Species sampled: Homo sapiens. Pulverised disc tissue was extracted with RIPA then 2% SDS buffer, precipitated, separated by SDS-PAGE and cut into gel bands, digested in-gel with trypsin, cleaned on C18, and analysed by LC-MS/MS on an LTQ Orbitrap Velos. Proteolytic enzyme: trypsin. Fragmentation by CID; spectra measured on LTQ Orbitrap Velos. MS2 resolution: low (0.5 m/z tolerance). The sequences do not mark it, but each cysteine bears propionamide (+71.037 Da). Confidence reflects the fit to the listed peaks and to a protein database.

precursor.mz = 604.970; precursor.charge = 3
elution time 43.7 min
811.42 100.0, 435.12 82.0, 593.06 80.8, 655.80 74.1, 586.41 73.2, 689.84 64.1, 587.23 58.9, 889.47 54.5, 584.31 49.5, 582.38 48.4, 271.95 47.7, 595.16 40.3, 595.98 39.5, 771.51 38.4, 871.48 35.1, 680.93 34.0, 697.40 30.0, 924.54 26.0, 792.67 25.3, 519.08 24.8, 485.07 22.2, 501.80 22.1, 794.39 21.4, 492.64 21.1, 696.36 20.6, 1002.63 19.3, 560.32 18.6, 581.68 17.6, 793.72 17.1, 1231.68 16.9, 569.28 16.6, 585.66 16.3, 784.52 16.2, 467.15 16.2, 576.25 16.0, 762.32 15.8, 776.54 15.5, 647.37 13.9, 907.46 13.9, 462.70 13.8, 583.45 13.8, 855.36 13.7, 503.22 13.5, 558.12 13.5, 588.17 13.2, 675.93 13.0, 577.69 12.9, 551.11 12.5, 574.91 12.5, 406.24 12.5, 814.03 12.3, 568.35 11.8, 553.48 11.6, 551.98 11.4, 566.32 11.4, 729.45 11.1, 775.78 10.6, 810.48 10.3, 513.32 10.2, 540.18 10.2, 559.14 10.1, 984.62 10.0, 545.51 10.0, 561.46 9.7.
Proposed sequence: SGTASVVCLLN[+0.9840]NFYPR, 50%; else SGTASVVCLLNN[+0.9840]FYPR, 50%
The fragments leave the site open.
Neutral mass: 1811.888 Da
Matched peaks (top candidate): [(271.95, "y2"), (435.12, "y3"), (582.38, "y4"), (696.36, "y5"), (811.42, "y6"), (406.24, "y6++"), (924.54, "y7"), (655.80, "y10++"), (784.52, "y13++"), (503.22, "b6"), (889.47, "b9"), (1002.63, "b10"), (501.80, "b10++"), (1231.68, "b12"), (689.84, "b13++"), (771.51, "b14++"), (794.39, "y6-NH3"), (907.46, "y7-NH3"), (584.31, "b7-H2O"), (680.93, "b13-H2O++"), (583.45, "y4 isotope")]